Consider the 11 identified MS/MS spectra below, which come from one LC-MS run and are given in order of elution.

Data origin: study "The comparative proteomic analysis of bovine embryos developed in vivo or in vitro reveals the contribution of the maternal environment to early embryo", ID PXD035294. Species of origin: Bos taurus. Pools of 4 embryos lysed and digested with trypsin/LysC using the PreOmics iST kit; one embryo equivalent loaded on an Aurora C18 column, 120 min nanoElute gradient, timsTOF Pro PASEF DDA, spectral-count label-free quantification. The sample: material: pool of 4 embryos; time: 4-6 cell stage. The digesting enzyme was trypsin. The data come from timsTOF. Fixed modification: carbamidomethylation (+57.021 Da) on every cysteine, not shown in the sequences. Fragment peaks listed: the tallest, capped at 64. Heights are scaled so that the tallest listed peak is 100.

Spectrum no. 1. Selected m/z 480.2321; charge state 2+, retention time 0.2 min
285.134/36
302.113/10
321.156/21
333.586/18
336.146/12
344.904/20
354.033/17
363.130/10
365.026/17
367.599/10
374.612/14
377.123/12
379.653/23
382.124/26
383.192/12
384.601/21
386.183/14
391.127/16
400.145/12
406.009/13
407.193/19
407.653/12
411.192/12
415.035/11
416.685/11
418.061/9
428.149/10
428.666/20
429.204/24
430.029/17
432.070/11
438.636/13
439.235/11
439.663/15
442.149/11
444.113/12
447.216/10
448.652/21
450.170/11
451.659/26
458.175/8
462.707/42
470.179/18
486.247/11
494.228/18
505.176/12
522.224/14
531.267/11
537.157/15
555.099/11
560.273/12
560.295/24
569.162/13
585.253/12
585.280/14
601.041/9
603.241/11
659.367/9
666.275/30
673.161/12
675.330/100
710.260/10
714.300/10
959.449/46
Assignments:
- b2, 285.134
- b5²⁺, 321.156
- y4-H2O, 429.204
- y4, 447.216
- y6, 675.330
Possible peptides:
- FHDLQGDK (highly likely)
Theoretical neutral mass: 958.4508 Da | Source protein: Retinol dehydrogenase 12 (RDH12, P59837) | Residues: 185-192 | Taxon: Bos taurus | Measured neutral mass: 958.450 Da | Order not shown by the fragments: F1-H2, D3-L4, G6-K8

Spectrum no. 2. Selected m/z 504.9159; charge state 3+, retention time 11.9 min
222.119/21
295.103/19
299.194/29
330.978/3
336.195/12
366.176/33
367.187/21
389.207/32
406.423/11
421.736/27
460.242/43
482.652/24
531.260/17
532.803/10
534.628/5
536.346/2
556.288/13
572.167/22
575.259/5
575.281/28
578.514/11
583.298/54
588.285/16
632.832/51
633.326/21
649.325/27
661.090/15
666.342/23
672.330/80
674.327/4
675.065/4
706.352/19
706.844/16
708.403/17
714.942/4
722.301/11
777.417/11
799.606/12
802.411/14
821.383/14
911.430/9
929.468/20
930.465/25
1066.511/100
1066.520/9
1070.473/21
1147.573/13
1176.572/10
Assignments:
- y4-NH3²⁺, 222.119
- internal VHE, 366.176
- y4, 460.242
- y5, 575.281
- y10²⁺, 583.298
- y11²⁺, 632.832
- b6-CH4SO, 649.325
- y6, 672.330
- y12²⁺, 706.352
- b7-CH4SO, 777.417
- y8, 929.468
- y9, 1066.520
- y10-H2O, 1147.573
Possible peptides:
- TM(+15.99)VVHEKPDDLGR (almost certain)
Theoretical neutral mass: 1511.7402 Da | Measured neutral mass: 1511.726 Da | Order not shown by the fragments: E6-K7, D10-R13

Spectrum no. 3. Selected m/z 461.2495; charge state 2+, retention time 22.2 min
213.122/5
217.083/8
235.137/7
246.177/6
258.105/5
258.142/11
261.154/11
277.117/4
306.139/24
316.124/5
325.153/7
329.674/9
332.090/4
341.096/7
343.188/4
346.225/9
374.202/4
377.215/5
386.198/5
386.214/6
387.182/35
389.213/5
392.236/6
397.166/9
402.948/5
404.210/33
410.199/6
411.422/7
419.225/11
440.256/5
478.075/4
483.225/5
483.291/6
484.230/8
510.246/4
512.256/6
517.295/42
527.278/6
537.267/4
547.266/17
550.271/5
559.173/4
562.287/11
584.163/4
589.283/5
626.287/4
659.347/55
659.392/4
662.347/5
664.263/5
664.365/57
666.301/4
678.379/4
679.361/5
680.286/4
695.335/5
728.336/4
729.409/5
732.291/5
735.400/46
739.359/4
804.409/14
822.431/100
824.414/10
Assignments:
- internal QE, 258.105
- b3, 258.142
- y3-H2O, 386.198
- y3-NH3, 387.182
- internal FIQ, 389.213
- y3, 404.210
- internal SAFI, 419.225
- y4, 517.295
- y5, 664.365
- y6, 735.400
- y7-H2O, 804.409
- y7, 822.431
Possible peptides:
- VSAFIQEK (almost certain)
Theoretical neutral mass: 920.4967 Da | Source protein: Breast cancer anti-estrogen resistance 4 (BCAR4, A9Q1J9) | Residues: 84-91 | Taxon: Bos taurus | Measured neutral mass: 920.484 Da | Order not shown by the fragments: Q6-K8

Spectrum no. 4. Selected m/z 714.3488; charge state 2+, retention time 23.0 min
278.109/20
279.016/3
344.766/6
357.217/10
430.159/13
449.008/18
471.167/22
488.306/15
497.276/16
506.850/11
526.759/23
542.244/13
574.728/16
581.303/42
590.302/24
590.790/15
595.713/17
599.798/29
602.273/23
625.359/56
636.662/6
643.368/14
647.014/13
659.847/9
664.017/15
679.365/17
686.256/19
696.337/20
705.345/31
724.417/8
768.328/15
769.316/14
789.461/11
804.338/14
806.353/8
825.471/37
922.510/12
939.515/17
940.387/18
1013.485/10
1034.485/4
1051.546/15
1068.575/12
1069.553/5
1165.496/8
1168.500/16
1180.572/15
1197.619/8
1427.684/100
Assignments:
- y3-H2O, 357.217
- b4-H2O, 471.167
- y4, 488.306
- y10-H2O²⁺, 590.302
- y10-NH3²⁺, 590.790
- y5, 625.359
- b6-H2O, 686.256
- p-H2O²⁺, 705.345
- y6, 724.417
- y7, 825.471
- y8-NH3, 922.510
- y8, 939.515
- b8, 940.387
- y9-NH3, 1051.546
- y9, 1068.575
- b10-NH3, 1165.496
- y10-NH3, 1180.572
- y10, 1197.619
- p, 1427.684
Possible peptides:
- ETEENTVHIEVK (almost certain)
Theoretical neutral mass: 1426.6940 Da | Source protein: Eukaryotic translation initiation factor 5B (EIF5B, F1N6Y7) | Residues: 516-527 | Taxon: Bos taurus | Measured neutral mass: 1426.683 Da | Order not shown by the fragments: E1-T2, I9-K12

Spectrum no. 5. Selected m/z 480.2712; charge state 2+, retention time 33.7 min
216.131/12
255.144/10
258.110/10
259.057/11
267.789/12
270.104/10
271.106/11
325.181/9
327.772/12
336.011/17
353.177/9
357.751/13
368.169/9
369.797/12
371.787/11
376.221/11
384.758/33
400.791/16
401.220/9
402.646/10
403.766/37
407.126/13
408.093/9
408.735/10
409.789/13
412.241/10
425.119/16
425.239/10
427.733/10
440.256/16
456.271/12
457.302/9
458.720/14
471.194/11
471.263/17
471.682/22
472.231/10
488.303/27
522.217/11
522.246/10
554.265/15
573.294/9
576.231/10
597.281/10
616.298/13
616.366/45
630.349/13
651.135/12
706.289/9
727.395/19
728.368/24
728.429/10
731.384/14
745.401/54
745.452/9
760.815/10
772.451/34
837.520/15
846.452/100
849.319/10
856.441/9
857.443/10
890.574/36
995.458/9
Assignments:
- p-H2O²⁺, 471.263
- b4, 472.231
- y4, 488.303
- y5, 616.366
- y6-H2O, 727.395
- y6-NH3, 728.368
- y6, 745.401
- y7, 846.452
Possible peptides:
- LTEQLDLK (almost certain)
Theoretical neutral mass: 958.5335 Da | Source protein: Thyroid hormone receptor interactor 11 (TRIP11, A0A3Q1MQ84) | Residues: 1732-1739 | Taxon: Bos taurus | Measured neutral mass: 958.528 Da | Order not shown by the fragments: L5-K8

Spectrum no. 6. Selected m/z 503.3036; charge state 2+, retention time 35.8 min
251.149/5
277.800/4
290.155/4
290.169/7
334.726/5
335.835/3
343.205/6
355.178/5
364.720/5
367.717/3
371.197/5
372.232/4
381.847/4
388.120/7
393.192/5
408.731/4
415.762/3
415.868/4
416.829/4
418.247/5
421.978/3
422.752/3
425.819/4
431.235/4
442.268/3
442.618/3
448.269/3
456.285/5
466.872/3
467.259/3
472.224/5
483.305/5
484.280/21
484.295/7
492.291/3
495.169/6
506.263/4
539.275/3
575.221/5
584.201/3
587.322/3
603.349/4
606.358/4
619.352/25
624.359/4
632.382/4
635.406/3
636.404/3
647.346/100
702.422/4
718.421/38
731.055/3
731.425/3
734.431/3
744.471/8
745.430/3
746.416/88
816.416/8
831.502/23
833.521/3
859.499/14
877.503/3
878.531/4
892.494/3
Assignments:
- a3, 343.205
- b3, 371.197
- b4-NH3, 467.259
- b4, 484.280
- a5, 619.352
- y5, 635.406
- b5, 647.346
- a6, 718.421
- b6, 746.416
- a7, 831.502
- b7, 859.499
Possible peptides:
- DRVLYVLK (highly likely)
Theoretical neutral mass: 1004.6019 Da | Source protein: Acyl carrier protein, mitochondrial (NDUFAB1, P52505) | Residues: 81-88 | Taxon: Bos taurus | Measured neutral mass: 1004.593 Da | Order not shown by the fragments: D1-V3

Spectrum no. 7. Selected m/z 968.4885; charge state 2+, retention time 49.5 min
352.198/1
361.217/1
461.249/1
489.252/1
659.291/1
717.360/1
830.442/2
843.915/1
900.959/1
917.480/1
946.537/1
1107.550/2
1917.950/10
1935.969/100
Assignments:
- b3, 352.198
- y3, 361.217
- b4, 489.252
- b6, 717.360
- b7, 830.442
- b8, 917.480
- p, 1935.969
Possible peptides:
- HLTHLDLSSNSLDAAVSR (highly likely)
Theoretical neutral mass: 1934.9810 Da | Source protein: NLR family pyrin domain containing 13 (NLRP13, G3MYV6) | Residues: 730-747 | Taxon: Bos taurus | Measured neutral mass: 1934.962 Da | Order not shown by the fragments: H1-T3, L5-D6, S9-A15, V16-R18

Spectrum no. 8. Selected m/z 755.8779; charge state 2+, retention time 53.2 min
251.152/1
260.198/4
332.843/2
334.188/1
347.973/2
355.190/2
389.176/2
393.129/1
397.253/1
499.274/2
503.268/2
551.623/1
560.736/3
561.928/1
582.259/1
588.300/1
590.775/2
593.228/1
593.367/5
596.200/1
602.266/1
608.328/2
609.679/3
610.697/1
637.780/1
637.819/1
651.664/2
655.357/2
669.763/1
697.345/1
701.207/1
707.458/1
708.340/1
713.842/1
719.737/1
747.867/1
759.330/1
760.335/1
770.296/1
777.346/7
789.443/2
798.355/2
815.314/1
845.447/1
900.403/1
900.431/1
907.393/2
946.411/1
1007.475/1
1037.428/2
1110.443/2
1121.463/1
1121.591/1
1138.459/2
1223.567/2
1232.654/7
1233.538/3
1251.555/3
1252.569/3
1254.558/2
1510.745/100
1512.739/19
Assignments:
- y2, 260.198
- b6²⁺, 389.176
- y8²⁺, 503.268
- b9-H2O²⁺, 560.736
- b6-H2O, 759.330
- b6, 777.346
- b8, 1037.428
- a10, 1223.567
- y10, 1232.654
- b10-H2O, 1233.538
- b10, 1251.555
- b10 M+1, 1252.569
- p, 1510.745
Possible peptides:
- YDNLRDEMTILK (highly likely)
Theoretical neutral mass: 1509.7497 Da | Source protein: Unconventional myosin-Vb (MYO5B, A0A3Q1MKF2) | Residues: 1078-1089 | Taxon: Bos taurus | Measured neutral mass: 1509.741 Da | Order not shown by the fragments: Y1-D2, N3-L4, R5-D6, E7-M8, T9-I10, L11-K12

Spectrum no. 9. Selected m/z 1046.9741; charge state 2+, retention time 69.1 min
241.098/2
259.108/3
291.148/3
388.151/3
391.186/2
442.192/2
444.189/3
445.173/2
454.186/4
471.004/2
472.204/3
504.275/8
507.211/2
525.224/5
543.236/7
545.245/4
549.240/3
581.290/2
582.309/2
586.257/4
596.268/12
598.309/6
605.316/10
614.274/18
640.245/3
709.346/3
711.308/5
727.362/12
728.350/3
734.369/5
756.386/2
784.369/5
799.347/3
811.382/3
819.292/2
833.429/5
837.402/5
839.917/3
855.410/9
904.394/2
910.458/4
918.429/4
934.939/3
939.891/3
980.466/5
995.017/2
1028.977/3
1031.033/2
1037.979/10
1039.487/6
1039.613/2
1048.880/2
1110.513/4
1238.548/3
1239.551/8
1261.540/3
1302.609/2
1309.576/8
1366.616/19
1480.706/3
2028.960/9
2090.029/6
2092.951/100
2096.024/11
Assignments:
- y3, 391.186
- b4-H2O, 454.186
- b4, 472.204
- y4, 504.275
- b5-H2O, 525.224
- b5, 543.236
- b6-H2O, 596.268
- y5, 605.316
- b6, 614.274
- b7-H2O, 709.346
- b7, 727.362
- y6, 734.369
- a8, 756.386
- b8, 784.369
- y15²⁺, 811.382
- y7, 833.429
- b9-H2O, 837.402
- b9, 855.410
- y17²⁺, 918.429
- y8, 980.466
- p-H2O²⁺, 1037.979
- y10, 1238.548
- y12-CH4SO, 1302.609
- y11, 1309.576
- y12, 1366.616
- p, 2092.951
Possible peptides:
- EQVDAALGAEEM(+15.99)VETLTDR (highly likely)
Theoretical neutral mass: 2091.9630 Da | Source protein: Dynactin subunit 1 (DCTN1, A0A3Q1LJA4) | Residues: 466-484 | Taxon: Bos taurus | Measured neutral mass: 2091.934 Da | Order not shown by the fragments: E1-Q2, V3-D4, T17-R19

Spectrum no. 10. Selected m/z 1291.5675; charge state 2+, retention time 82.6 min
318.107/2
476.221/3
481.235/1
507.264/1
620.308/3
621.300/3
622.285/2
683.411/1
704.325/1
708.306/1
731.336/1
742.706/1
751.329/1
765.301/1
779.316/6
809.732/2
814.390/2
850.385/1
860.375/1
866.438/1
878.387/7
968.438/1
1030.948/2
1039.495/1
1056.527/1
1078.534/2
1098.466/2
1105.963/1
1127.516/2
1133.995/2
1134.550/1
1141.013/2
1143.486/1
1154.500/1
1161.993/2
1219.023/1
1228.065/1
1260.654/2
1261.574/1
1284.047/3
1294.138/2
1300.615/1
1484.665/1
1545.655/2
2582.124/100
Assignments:
- b4, 476.221
- y5, 620.308
- a7, 751.329
- b7, 779.316
- b8-CH4SO, 814.390
- b8-H2O, 860.375
- y7, 866.438
- b8, 878.387
- b10, 1098.466
- y10-NH3, 1134.550
- y13, 1484.665
- p, 2582.124
Possible peptides:
- IM(+15.99)QSSSEVGYDAM(+15.99)LGDFVNMVEK (highly likely)
Theoretical neutral mass: 2581.1386 Da | Source protein: 60 kDa heat shock protein, mitochondrial (HSPD1, P31081) | Residues: 494-516 | Taxon: Bos taurus | Measured neutral mass: 2581.120 Da | Order not shown by the fragments: I1-S4, S5-E7, G9-Y10, D11-D16, F17-V18, N19-K23

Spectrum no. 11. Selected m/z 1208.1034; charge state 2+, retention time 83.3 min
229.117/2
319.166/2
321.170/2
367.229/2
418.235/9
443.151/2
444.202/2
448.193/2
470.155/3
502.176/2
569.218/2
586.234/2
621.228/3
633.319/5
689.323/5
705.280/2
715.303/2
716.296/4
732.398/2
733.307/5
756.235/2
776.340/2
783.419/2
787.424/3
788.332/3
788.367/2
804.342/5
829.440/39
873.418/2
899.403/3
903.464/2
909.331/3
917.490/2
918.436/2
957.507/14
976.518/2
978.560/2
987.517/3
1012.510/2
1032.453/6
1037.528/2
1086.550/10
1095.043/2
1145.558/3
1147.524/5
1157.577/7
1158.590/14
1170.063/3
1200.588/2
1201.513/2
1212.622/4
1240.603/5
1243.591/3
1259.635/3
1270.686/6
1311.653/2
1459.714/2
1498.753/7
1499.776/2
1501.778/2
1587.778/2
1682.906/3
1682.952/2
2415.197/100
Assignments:
- b2, 229.117
- y3, 319.166
- y4, 418.235
- b5-NH3, 569.218
- b5, 586.234
- y6, 633.319
- b6-H2O, 715.303
- b6-NH3, 716.296
- y7, 732.398
- b6, 733.307
- b7, 804.342
- y8, 829.440
- b8-H2O, 899.403
- y9, 957.507
- b9, 1032.453
- y10, 1086.550
- b10, 1145.558
- y11, 1157.577
- b11-H2O, 1240.603
- y12, 1270.686
- b12-H2O, 1311.653
- y14, 1498.753
- y16, 1682.906
- p, 2415.197
Possible peptides:
- EVNENFAIDLIAEQPVSQVGSR (almost certain)
Theoretical neutral mass: 2414.2078 Da | Source protein: NADH dehydrogenase [ubiquinone] iron-sulfur protein 6, mitochondrial (NDUFS6, P23934) | Residues: 62-83 | Taxon: Bos taurus | Measured neutral mass: 2414.192 Da | Order not shown by the fragments: E1-V2, N3-N5, S17-Q18, G20-R22